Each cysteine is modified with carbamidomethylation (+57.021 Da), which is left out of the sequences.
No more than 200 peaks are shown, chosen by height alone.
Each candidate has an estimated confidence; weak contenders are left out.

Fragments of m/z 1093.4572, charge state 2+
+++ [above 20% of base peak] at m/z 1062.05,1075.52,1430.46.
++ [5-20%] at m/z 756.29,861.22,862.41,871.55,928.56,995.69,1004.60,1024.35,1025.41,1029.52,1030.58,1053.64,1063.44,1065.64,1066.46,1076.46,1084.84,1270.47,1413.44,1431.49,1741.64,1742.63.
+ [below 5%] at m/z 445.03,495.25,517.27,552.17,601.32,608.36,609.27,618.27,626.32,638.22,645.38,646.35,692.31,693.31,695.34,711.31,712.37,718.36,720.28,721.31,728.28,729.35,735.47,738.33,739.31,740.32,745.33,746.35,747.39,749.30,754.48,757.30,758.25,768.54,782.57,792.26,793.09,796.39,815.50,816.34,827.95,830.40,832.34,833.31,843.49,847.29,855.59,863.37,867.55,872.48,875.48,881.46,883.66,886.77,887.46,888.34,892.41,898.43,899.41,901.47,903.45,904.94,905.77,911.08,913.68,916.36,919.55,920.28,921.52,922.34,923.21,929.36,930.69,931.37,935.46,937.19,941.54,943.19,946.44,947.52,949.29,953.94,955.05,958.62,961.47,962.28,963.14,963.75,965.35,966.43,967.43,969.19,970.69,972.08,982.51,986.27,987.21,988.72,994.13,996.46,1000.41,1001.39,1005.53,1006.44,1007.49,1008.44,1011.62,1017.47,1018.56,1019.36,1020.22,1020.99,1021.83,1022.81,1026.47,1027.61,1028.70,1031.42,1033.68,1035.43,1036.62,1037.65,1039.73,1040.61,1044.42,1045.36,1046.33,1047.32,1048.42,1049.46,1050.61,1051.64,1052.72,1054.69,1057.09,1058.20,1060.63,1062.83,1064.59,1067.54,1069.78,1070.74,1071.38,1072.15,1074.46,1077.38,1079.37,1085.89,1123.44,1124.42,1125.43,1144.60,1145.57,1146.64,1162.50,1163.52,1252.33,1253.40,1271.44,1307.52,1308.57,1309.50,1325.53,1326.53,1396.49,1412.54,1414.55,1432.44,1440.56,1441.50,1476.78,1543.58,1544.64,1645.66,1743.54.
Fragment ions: 618.27 = y5, 746.35 = y6 +Q, 861.22 = y7 +D, 1024.35 = y8 +Y, 1123.44 = y9 +V, 1270.47 = y10 +F, 1430.46 = y11 +C, 1543.58 = y12 +I, 1741.64 = y14 +PT, 871.55 = y14++, 756.29 = b7, 1063.44 = b9 +CF, 1162.50 = b10 +V, 1325.53 = b11 +Y, 1440.56 = b12 +D, 1004.60 = b17++, 1253.40 = y10-NH3, 1413.44 = y11-NH3, 738.33 = b7-H2O, 739.31 = b7-NH3, 1045.36 = b9-H2O, 740.32 = b7-NH3 isotope, 747.39 = y6 isotope, 757.30 = b7 isotope, 862.41 = y7 isotope, 1025.41 = y8 isotope, 1064.59 = b9 isotope, 1124.42 = y9 isotope, 1163.52 = b10 isotope, 1271.44 = y10 isotope, 1326.53 = b11 isotope, 1414.55 = y11-NH3 isotope, 1431.49 = y11 isotope, 1441.50 = b12 isotope, 1544.64 = y12 isotope, 1742.63 = y14 isotope
Possible peptides:
1. GWSNPTICFVYDQTHSNC	0.99
Modifications: only the fixed ones | Formula: C94H132N26O31S2 | Monoisotopic mass: 2184.8993 Da | Mass error: +0.2 ppm | Explained intensity: 29% | Cleavages seen: 10 of 17 | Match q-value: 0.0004

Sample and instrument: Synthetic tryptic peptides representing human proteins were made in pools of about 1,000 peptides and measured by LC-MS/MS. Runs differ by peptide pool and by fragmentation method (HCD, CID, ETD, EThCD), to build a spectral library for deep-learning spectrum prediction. Conditions of this sample: run type: standard; material: synthetic tryptic peptide pool. Mass spectrometer Orbitrap Fusion ETD, fragmentation CID. Fragment masses are of low resolution, good to about 0.5 m/z. The sample consists of synthetic peptides.